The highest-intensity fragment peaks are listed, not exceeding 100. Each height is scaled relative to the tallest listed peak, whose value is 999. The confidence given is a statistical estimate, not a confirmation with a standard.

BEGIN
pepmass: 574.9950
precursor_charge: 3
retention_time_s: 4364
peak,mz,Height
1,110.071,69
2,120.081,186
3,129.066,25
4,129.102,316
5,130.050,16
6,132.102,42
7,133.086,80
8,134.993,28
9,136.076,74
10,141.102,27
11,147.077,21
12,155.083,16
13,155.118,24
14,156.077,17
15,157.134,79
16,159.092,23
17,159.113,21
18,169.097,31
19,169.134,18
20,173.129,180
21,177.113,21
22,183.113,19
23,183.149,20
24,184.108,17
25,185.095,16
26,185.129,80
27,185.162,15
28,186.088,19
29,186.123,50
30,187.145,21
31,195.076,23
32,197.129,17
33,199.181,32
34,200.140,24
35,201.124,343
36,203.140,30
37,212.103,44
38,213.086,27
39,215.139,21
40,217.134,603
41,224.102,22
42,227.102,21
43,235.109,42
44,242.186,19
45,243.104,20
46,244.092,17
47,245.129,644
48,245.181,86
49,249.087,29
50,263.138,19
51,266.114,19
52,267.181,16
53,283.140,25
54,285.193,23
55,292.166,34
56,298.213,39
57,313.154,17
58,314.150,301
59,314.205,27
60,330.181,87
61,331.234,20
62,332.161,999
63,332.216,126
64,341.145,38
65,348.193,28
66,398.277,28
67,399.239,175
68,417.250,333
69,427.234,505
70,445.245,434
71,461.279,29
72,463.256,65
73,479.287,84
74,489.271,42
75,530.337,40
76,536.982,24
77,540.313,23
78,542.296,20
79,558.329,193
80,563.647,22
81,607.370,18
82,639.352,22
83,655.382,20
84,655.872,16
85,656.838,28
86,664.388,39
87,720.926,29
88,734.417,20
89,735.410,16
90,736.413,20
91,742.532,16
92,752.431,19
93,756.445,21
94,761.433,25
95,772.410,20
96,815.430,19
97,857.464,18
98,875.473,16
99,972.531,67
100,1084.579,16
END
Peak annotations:
132.102 y1
203.140 y2
331.234 y3
607.370 y11 2+
664.388 y12 2+
720.926 y13 2+
756.445 y14 2+
536.982 y15 3+
212.103 b2
283.140 b3
185.129 y2-H2O
314.205 y3-NH3
655.382 y12-H2O 2+
655.872 y12-NH3 2+
195.076 b2-NH3
266.114 b3-NH3
184.108 a2
Possible sequences:
1. NPALNDNLEKGLLKAL: very likely
Mods: none
Explained intensity: 6%
Source protein: Chloride intracellular channel protein 1 (CLIC1, O00299)
Neutral mass: 1721.963 Da
Residues whose order the peaks leave open: D6-L13

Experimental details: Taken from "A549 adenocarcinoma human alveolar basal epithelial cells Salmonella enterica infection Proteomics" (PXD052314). Organisms in this study: Escherichia coli and Homo sapiens. Sample conditions: strain: A549; material: cells. Proteolytic digestion was not part of the sample preparation. The instrument in this experiment was Orbitrap Exploris 480; ions were fragmented by HCD.